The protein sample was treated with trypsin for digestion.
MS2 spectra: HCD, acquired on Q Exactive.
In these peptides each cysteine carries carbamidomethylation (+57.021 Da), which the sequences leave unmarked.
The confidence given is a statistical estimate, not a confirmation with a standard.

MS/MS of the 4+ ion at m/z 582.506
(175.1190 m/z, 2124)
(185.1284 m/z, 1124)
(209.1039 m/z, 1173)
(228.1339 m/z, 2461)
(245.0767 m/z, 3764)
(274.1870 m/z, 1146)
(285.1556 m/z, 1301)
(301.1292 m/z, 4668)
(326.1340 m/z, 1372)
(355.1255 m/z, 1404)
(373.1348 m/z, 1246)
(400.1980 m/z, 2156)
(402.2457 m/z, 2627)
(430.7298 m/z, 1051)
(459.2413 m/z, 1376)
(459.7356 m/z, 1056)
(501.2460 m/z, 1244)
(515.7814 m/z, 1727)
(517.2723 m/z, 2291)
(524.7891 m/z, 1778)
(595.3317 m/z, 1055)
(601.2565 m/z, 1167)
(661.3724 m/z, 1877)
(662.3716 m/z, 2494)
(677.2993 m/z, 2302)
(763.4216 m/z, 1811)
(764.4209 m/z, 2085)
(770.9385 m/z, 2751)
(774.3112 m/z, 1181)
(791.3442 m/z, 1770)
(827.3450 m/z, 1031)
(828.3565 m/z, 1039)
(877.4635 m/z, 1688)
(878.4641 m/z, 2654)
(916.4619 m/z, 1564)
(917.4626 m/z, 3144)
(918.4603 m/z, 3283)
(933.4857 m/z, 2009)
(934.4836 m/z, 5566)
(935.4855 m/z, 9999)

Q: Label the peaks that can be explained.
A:
175.1190 → y1
274.1870 → y2
301.1292 → b2
400.1980 → b3
402.2457 → y3
501.2460 → b4
517.2723 → y4
677.2993 → y5
791.3442 → y6

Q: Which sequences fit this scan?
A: YHVTYDDGDKGWVNCDQVR
Match confidence: high
Competing matches: none

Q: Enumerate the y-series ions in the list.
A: y1, y2, y3, y4, y5 and y6.

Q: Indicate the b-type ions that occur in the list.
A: b2, b3 and b4.

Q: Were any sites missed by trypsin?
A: The missed-cleavage count is 1, with no cut after K10.